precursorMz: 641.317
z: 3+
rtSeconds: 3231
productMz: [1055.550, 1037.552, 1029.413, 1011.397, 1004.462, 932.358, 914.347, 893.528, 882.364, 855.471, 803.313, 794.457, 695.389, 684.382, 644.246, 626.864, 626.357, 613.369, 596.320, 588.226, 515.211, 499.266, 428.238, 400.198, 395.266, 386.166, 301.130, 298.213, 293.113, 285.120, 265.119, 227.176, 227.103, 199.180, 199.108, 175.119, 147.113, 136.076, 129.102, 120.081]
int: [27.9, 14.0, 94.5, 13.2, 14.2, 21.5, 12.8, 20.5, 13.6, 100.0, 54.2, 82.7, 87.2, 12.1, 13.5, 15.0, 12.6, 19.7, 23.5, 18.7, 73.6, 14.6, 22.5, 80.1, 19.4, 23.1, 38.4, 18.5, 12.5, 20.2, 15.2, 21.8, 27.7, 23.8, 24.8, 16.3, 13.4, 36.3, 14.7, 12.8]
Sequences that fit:
* YHVPVVVVPEGSASDTHE (99%)
Modifications: none; Calculated mass: 1920.9218 Da; Share of listed intensity explained: 66%; Cleavages seen: 11 of 17; Source protein: Dolichyl-diphosphooligosaccharide--protein glycosyltransferase subunit 2 (RPN2, P04844); Location: 267-284; Order not shown by the fragments: Y1-H2, P4-V5, G11-A13, S14-D15, H17-E18
Peak assignments:
m/z 1029.413: y10
m/z 695.389: b6
m/z 794.457: b7
m/z 400.198: b3
m/z 515.211: y10++
m/z 803.313: y8
m/z 301.130: b2
m/z 136.076: Imm-Y
m/z 227.103: internal-PE
m/z 199.108: internal-PE-CO
m/z 596.320: b5
m/z 386.166: y3
m/z 932.358: y9
m/z 893.528: b8
m/z 285.120: y2
m/z 395.266: internal-VPVV
m/z 588.226: y5
m/z 298.213: internal-VVV
m/z 1011.397: y10-H2O
m/z 914.347: y9-H2O

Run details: The sample analysed here came from Homo sapiens. The sample: run type: fraction series; strain: HEK293; material: cells; dose: 25 µg peptide; fraction: 02. The fragmentation method was HCD.